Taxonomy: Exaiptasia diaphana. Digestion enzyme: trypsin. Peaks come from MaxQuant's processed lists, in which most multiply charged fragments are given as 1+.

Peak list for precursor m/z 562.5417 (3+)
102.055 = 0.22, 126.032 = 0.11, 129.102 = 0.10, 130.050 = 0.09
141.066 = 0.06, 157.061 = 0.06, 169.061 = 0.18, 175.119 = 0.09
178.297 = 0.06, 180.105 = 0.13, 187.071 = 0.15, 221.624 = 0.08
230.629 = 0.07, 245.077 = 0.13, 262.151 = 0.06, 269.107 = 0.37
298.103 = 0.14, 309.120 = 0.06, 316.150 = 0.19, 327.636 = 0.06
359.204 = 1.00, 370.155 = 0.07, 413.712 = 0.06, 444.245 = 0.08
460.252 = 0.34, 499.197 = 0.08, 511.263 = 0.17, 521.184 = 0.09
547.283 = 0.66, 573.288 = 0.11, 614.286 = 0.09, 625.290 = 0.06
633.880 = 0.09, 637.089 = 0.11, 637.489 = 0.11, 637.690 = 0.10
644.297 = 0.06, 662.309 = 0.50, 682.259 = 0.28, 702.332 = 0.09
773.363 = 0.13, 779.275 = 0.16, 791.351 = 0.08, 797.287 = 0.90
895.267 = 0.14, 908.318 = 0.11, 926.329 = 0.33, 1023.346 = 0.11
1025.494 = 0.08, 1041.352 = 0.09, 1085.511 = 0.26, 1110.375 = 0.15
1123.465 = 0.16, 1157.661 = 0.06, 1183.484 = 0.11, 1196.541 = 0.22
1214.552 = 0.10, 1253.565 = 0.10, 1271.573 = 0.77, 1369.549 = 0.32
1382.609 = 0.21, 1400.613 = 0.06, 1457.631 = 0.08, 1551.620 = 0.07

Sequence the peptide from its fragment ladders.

Since the precursor at m/z 562.5417 has charge 3+, its neutral mass is 1684.603 Da.

With water plus a proton (19.018) as the starting point, the y ladder from the C-terminus reads:
y1 175.119: +156.101 = R
y2 262.151: +87.032 = S
y3 359.204: +97.053 = P
y4 460.252: +101.048 = T
y5 547.283: +87.031 = S
y6 662.309: +115.026 = D
y7 791.351: +129.042 = E
What is left from the last y ion to MH+: 894.26 = a gap (residues unknown)

b series read N-terminus first; origin at a proton (1.007):
b2 269.107: +268.100 = a gap, perhaps H + M
b3 370.155: +101.048 = T
b4 499.197: +129.042 = E
b(n) 895.267: +396.070 = a gap (residues unknown)

Putting the steps together: [gap 268.100]TE[gap 396.070]EDSTPSR. This is not a full sequence.

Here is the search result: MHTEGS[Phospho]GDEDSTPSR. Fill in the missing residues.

268.100 = MH (calculated 268.099)
396.070 = GS[Phospho]GD (calculated 396.068)
The peptide's calculated mass is 1684.604 Da.

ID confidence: 99%
What each peak is:
- y(1) +R, 175.119
- y(2) +S, 262.151
- y(3) +P, 359.204
- y(3) 2+, 180.105
- y(4) +T, 460.252
- y(4) 2+, 230.629
- y(5) +S, 547.283
- y(6) +D, 662.309
- y(7) +E, 791.351
- b(2) +MH, 269.107
- b(3) +T, 370.155
- b(4) +E, 499.197
- b(8), 895.267
- y(4)-H2O 2+, 221.624
- y(6)-H2O, 644.297
- b(7)-H3PO4, 682.259
- b(8)-H3PO4, 797.287
- b(9)-H3PO4, 926.329
- b(10)-H3PO4, 1041.352
- b(10)-H3PO4 2+, 521.184
- EG-H2O internal, 169.061
- EG internal, 187.071
- DE internal, 245.077
- Imm-E, 102.055